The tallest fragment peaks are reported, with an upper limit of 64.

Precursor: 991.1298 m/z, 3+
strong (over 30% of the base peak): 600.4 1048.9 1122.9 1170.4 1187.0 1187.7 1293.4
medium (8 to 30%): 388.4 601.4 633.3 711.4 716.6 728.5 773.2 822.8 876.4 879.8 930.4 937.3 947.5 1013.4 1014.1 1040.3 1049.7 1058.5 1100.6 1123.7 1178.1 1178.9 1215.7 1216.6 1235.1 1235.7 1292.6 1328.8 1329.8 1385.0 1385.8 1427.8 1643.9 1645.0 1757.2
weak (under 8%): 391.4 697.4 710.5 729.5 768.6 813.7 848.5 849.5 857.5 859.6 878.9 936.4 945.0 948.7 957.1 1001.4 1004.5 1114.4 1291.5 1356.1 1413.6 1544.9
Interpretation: FGE[Carbamidomethyl]LEGWAPSHYLVLDENEQPDPSGK
Conf.: tentative
Also possible: [Carbamidomethyl]-FGELEGWAPSHYLVLDENEQPDPSGK, doubtful; FGELE[Carbamidomethyl]GWAPSHYLVLDENEQPDPSGK, doubtful
The doubt is over which residue is modified.
Precursor neutral mass: 2970.368 Da
Annotation (first sequence): 388.4 (y4+), 391.4 (b3+), 600.4 (y6+), 601.4 (y6+ M+1), 633.3 (b5+), 710.5 (y7-H2O+), 711.4 (y7-NH3+), 716.6 (b12++), 728.5 (y7+), 729.5 (y7+ M+1), 773.2 (b13++), 813.7 (b14-H2O++), 822.8 (b14++), 848.5 (a7+), 857.5 (y8+), 876.4 (b7+), 878.9 (b15++), 947.5 (b8+), 1001.4 (b17++), 1013.4 (y18++), 1048.9 (y19++), 1100.6 (y10+), 1122.9 (b19++), 1170.4 (y21++), 1187.0 (b20++), 1215.7 (y11+), 1216.6 (y11+ M+1), 1235.1 (y22++ or b21++), 1291.5 (y23++), 1292.6 (b22++), 1328.8 (y12+), 1329.8 (y12+ M+1), 1385.0 (b24++), 1427.8 (y13+), 1544.9 (b13+), 1643.9 (b14+), 1645.0 (b14+ M+1), 1757.2 (b15+)

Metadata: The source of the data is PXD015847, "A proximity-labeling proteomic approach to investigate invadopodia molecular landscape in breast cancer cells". Sample species: Homo sapiens. The sample: strain: MDA-MB-231; material: cells; extract: avidin pulldown of biotinylated proteins. The peptides result from digestion with trypsin. Instrument of acquisition: LTQ Orbitrap Velos. Fragments were measured at unit resolution, so match them within 0.5 m/z.